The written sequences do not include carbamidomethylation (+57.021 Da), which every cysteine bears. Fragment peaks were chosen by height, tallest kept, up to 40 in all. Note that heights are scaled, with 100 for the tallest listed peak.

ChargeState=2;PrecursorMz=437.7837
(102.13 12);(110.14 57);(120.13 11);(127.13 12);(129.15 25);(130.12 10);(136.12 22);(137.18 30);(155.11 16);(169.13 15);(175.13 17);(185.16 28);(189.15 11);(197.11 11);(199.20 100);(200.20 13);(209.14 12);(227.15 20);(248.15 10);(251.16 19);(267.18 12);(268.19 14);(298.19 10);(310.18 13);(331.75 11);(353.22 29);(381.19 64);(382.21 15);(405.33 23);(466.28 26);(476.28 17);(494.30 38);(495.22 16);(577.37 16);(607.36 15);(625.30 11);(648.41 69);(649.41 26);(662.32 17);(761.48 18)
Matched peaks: 155.11 = y1, 268.19 = y2, 405.33 = y3, 476.28 = y4, 577.37 = y5, 648.41 = y6, 761.48 = y7, 227.15 = b2, 298.19 = b3, 607.36 = b6, 137.18 = y1-18, 251.16 = y2-17, 209.14 = b2-18, 199.20 = a2, 381.19 = y7(2+) or b4-18, 110.14 = H immonium, 649.41 = y6 13C
Proposed sequence: IIATAHIK(+8)
Match confidence: 99%
Not ruled out: none in contention
Mods: a heavy SILAC label on K8
Calculated mass: 873.5527 Da
Precursor error: +0.1 ppm
Intensity explained: 58%
Source protein: Proton-coupled zinc antiporter SLC30A1 (SLC30A1, Q9Y6M5)
Taxon: Homo sapiens
Order not shown by the fragments: none

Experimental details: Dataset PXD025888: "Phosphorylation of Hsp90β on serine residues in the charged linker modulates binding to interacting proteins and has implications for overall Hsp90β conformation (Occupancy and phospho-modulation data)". The biological source of the sample is Homo sapiens. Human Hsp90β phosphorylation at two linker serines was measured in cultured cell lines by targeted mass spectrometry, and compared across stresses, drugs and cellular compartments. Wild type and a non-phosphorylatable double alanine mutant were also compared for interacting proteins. Instrument = Orbitrap Fusion. MS2 resolution: low (0.5 m/z tolerance).